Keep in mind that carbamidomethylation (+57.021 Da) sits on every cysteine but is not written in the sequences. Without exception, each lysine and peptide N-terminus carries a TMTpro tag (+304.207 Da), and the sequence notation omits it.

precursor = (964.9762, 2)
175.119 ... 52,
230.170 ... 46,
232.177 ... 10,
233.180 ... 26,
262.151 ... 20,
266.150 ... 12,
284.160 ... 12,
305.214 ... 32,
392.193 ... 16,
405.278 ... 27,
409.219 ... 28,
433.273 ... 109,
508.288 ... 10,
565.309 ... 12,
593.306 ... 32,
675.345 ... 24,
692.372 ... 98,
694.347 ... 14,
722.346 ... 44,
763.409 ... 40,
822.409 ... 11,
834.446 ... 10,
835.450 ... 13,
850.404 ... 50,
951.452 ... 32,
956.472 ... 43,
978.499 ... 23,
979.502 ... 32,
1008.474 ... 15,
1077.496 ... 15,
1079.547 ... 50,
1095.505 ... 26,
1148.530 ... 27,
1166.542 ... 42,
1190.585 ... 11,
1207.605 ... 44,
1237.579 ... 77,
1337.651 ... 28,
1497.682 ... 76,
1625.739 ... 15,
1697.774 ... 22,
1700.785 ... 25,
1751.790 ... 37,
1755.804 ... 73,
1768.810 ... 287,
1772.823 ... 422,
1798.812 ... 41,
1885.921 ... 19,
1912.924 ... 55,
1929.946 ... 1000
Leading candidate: QCEQTGSAAPSVFSR
Match probability: 99%
Modifications: only the fixed ones; Intensity explained: 31%; From protein: Musculoskeletal embryonic nuclear protein 1 (MUSTN1, A0A9F2R4T8); Organism: Python bivittatus
Fragment ions:
- y(1), 175.119
- y(2), 262.151
- y(3), 409.219
- y(4), 508.288
- y(6), 692.372
- y(7), 763.409
- y(8), 834.446
- y(10), 978.499
- y(11), 1079.547
- y(12), 1207.605
- b(1), 433.273
- b(2), 593.306
- b(3), 722.346
- b(4), 850.404
- b(5), 951.452
- b(6), 1008.474
- b(7), 1095.505
- b(8), 1166.542
- b(9), 1237.579
- y(3)-NH3, 392.193
- y(6)-NH3, 675.345
- y(12)-NH3, 1190.585
- b(7)-H2O, 1077.496
- b(8)-H2O, 1148.530
- a(1), 405.278
- a(2), 565.309
- a(3), 694.347
- a(4), 822.409
- internal-PSV-H2O, 266.150
- internal-PSV, 284.160
- tag ion, 305.214

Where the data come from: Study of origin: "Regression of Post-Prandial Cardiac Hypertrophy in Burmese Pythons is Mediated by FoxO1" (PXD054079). Sampled organism(s): Python bivittatus. The sample: material: heart ventricle tissue; mixed: pooled feeding timepoints (TMT multiplex). Enzyme used for proteolysis: trypsin. Run on Q Exactive HF-X. Fragment m/z values are singly charged equivalents where a charge could be assigned, and as recorded otherwise.